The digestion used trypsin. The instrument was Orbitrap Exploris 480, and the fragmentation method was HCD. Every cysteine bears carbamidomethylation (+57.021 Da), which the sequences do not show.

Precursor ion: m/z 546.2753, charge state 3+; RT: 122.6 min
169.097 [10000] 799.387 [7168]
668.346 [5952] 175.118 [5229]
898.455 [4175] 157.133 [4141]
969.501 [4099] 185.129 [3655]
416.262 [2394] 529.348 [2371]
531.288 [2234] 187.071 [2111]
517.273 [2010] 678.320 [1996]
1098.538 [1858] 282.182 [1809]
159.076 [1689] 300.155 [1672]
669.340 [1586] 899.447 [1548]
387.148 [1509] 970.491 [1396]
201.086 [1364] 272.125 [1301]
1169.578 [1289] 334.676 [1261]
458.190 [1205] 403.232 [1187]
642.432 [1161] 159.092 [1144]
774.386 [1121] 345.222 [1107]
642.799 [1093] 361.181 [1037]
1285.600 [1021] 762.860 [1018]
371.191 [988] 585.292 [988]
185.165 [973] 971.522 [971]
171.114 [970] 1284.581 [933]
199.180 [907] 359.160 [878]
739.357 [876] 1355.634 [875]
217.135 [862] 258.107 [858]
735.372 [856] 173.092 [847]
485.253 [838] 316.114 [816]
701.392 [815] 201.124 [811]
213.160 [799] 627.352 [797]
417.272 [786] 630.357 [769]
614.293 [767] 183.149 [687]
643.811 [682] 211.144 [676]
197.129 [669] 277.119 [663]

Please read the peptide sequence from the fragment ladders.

A neutral mass of 1635.804 Da follows from the precursor at m/z 546.2753 with charge 3+.

y series, C-terminal end first, starting from the mass of water plus a proton (19.018):
y1 175.118: +156.100 = R
y3 403.232: +228.114 = tentatively D + L/I, or E + V, order unknown
y4 531.288: +128.056 = Q
y5 668.346: +137.058 = H
y6 799.387: +131.041 = M
y7 898.455: +99.068 = V
y8 969.501: +71.046 = A
y9 1098.538: +129.037 = E
y10 1169.578: +71.040 = A
y12 1355.634: +186.056 = tentatively A + D, or E + G, order unknown
Interval from the last y ion to the full peptide (MH+): 281.18 = an unresolved gap

The b series goes from the N-terminus, and its starting value is a proton (1.007):
b2 169.097: +168.090 = tentatively A + P, order unknown
b3 282.182: +113.085 = L/I
b? 739.357: +457.175 = an unresolved gap

From these steps alone: [gap 168.090]L[gap 186.056]AEAVMHQ[gap 228.114]R. Each L may be isoleucine.

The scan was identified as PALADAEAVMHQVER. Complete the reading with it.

PA accounts for the 168.090 gap (calc. 168.090).
AD accounts for the 186.056 gap (calc. 186.064).
VE accounts for the 228.114 gap (calc. 228.111).
Peptide mass: 1635.804 Da (calculated).

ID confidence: 99%
Assigned peaks: {"157.133": "internal AL-CO", "159.076": "internal AD-CO", "169.097": "b2", "171.114": "internal AV", "173.092": "internal AE-CO", "175.118": "y1", "185.129": "internal AL", "187.071": "internal AD", "201.086": "internal AE", "258.107": "internal ADA", "272.125": "internal AEA", "282.182": "b3", "300.155": "internal LAD", "316.114": "internal DAE", "334.676": "y5²⁺", "371.191": "internal ALAD", "387.148": "internal ADAE", "403.232": "y3", "485.253": "y8²⁺", "531.288": "y4", "585.292": "y10²⁺", "642.799": "y11²⁺", "668.346": "y5", "678.320": "y12²⁺", "739.357": "b8", "799.387": "y6", "898.455": "y7", "969.501": "y8", "1098.538": "y9", "1169.578": "y10", "1284.581": "y11", "1355.634": "y12"}